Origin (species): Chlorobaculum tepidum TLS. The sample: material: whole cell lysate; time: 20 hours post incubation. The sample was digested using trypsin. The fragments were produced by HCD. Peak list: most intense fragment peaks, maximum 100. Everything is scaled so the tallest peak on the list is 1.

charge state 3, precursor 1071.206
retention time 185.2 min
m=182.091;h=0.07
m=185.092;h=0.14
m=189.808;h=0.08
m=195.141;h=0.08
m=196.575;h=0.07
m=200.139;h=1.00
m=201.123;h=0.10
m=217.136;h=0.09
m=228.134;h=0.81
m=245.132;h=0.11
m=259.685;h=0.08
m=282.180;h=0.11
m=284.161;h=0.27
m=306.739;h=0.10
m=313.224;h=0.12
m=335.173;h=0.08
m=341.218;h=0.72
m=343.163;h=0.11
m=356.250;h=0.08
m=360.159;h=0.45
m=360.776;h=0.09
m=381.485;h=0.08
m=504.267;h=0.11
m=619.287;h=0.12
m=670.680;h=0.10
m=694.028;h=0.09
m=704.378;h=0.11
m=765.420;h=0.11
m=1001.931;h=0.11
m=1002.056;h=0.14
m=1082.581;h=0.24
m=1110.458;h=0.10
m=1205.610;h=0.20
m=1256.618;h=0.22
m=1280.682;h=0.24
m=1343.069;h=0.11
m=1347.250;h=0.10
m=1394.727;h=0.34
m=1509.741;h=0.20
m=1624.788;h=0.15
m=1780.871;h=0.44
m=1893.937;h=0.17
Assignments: y4 504.27, y5 619.29, y9 1082.58, y11 1280.68, y12 1394.73, y13 1509.74, y14 1624.79, y16 1780.87, y17 1893.94, y23++ 1256.62, b2 228.13, b3 341.22, a2 200.14, a3 313.22, internal-PS 185.09, internal-IM-CO 217.14, internal-IM 245.13, internal-PSV 284.16, internal-IMD 360.16
Top candidate: NLIMDIPSVMGFLGVDDNPTPLRPDEVEK
Match confidence: 90%
Other candidates: -
Formula: C141H227N35O46S2
Calculated mass: 3210.5941 Da
Matched intensity: 72%
Backbone bonds with an ion: 12 of 28
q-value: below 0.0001
From protein: Transcription termination/antitermination protein NusG (nusG, Q8KG20)
Protein's organism: Chlorobaculum tepidum
Order not shown by the fragments: N1-L2, M4-I6, P7-F12, G14-V15, P19-T20, P21-P24, E26-K29